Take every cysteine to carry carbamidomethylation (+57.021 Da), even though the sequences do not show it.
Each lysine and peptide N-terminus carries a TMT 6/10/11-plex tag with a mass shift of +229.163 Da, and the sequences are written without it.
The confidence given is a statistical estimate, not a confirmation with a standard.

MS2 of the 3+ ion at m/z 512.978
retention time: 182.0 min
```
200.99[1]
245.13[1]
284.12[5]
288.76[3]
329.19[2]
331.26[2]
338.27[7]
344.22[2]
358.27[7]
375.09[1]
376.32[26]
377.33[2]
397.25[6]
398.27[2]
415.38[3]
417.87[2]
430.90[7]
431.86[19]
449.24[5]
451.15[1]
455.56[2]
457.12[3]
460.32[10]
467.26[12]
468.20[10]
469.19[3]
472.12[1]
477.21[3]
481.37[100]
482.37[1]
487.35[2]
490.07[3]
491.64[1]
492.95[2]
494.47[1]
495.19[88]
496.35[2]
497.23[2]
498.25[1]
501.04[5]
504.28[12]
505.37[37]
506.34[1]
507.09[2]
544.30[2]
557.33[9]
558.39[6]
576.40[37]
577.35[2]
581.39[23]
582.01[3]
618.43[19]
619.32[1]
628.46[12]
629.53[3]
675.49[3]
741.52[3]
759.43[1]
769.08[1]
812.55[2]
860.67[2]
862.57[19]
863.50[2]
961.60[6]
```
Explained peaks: 376.32 [y1], 576.40 [y3], 288.76 [y3^2+], 675.49 [y4], 338.27 [y4^2+], 460.32 [y6^2+], 618.43 [b4], 862.57 [b6], 431.86 [b6^2+], 961.60 [b7], 481.37 [b7^2+], 505.37 [y2 or b3], 577.35 [y3 isotope], 619.32 [b4 isotope], 863.50 [b6 isotope]
ID: FGALPFVAEK (99%)
Modifications: only the fixed ones; Formula: C69[13C]8H119N13[15N]2O17; Theoretical neutral mass: 1535.9117 Da; Intensity explained: 52%; Bond coverage: 4 of 9; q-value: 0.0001; Protein's organism: Homo sapiens

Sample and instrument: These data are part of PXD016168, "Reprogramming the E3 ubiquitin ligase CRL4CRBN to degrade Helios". Source species: Homo sapiens. Recorded for this sample: run type: fraction series; strain: Jurkat; material: cells; health: T-cell acute lymphoblastic leukemia cell line; time: 4 hours; tmt channels: vehicle (DMSO) x3, ALV1 1 µM, ALV2 1 µM; fraction: 17. The enzyme used for digestion was trypsin. Fragment spectra were generated by CID and measured on Orbitrap Fusion Lumos. Low-resolution MS/MS; allow 0.5 m/z on fragment masses.